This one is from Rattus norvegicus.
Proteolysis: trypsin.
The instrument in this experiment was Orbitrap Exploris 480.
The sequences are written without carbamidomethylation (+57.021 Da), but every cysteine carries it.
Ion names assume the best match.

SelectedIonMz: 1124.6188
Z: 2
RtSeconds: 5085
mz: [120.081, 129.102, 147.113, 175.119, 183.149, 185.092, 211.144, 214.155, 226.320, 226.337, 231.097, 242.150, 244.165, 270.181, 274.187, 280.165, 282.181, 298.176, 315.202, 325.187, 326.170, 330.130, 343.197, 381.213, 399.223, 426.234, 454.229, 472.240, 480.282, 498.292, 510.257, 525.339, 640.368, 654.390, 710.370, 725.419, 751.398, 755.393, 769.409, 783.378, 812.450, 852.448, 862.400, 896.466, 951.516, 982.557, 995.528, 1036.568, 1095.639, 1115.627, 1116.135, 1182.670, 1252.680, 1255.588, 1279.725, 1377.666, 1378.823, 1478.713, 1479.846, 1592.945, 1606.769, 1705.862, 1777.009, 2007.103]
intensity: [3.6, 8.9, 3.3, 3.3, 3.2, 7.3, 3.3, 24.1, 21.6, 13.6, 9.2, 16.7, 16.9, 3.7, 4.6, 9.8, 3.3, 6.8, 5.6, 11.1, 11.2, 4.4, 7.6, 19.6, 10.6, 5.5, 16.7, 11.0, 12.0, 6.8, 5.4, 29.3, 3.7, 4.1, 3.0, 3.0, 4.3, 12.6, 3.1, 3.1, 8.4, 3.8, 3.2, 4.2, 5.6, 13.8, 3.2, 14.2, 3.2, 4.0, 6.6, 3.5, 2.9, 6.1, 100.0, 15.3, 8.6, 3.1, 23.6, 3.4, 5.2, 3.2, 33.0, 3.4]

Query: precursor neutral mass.
(m/z − 1.00728) × 2 = 2247.223 Da.

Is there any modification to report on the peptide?
Nope.

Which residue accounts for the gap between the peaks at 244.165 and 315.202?
The separation is 71.037, consistent with alanine (A) at residue mass 71.037.

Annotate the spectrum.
[(129.10, "y1-H2O"), (147.11, "y1"), (183.15, "internal-PL-CO"), (185.09, "internal-PS"), (211.14, "internal-PL"), (214.16, "a2"), (231.10, "internal-TE"), (242.15, "b2"), (244.17, "y2"), (282.18, "internal-PLA"), (298.18, "y3-NH3"), (315.20, "y3"), (325.19, "b3-H2O"), (326.17, "b3-NH3"), (343.20, "b3"), (399.22, "internal-PSIT"), (454.23, "b4-H2O"), (472.24, "b4"), (498.29, "internal-PSITV"), (525.34, "y5"), (640.37, "y13++"), (725.42, "y7"), (751.40, "b7-H2O"), (769.41, "b7"), (812.45, "y8"), (852.45, "b8-H2O"), (951.52, "b9-H2O"), (982.56, "y10"), (1095.64, "y11"), (1115.63, "parent-H2O++"), (1116.14, "parent-H2O++ isotope"), (1182.67, "y12"), (1279.73, "y13"), (1479.85, "y15"), (1777.01, "y18"), (2007.10, "y20")]

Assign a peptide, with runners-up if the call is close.
1. QITEPSITVPSIGLSAEPLAPK - very likely